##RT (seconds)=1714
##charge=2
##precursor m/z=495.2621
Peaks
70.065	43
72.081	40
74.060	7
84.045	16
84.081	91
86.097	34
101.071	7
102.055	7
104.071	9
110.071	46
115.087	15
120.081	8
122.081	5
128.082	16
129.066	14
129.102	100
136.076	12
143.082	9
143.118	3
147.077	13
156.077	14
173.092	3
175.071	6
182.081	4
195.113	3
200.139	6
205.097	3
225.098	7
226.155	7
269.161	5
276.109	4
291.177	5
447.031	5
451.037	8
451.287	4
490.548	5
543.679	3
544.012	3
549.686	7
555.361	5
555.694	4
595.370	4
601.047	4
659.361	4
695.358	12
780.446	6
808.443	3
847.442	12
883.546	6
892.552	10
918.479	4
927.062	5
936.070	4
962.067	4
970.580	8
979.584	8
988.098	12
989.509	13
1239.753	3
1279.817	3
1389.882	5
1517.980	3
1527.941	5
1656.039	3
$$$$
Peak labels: {"imm(T)": 74.060, "imm(L/I)": 86.097, "imm(H)": 110.071, "a2": 115.087, "imm(Y)": 136.076, "b2": 143.082, "y1": 182.081, "y5": 659.361, "b7": 695.358, "a8": 780.446, "b8": 808.443, "y7": 847.442, "y8": 918.479}
Best candidate: AASTARHLY
Confidence: 99%
Mods: none; Elemental formula: C43H68N14O13; Theoretical neutral mass: 988.5090 Da; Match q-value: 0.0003; Neutral mass: 988.510 Da; Order not fixed by the main ion series: S3-T4, A5-H7

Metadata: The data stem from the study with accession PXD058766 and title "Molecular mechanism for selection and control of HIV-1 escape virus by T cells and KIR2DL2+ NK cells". Organisms in this study: Homo sapiens and Human immunodeficiency virus 1. Conditions of this sample: strain: CD4.221-C*12:02; material: B lymphoblastoid cells; treatment: HIV-1 NL4-3 PolV472A infection; genotype: virus Pol V472A mutant; time: 3 days post infection; extract: HLA class I peptides (W6/32 immunoprecipitation); fraction: even fraction pool. The peptides were not produced by a protease digestion step. Mass spectrometer: Q Exactive HF.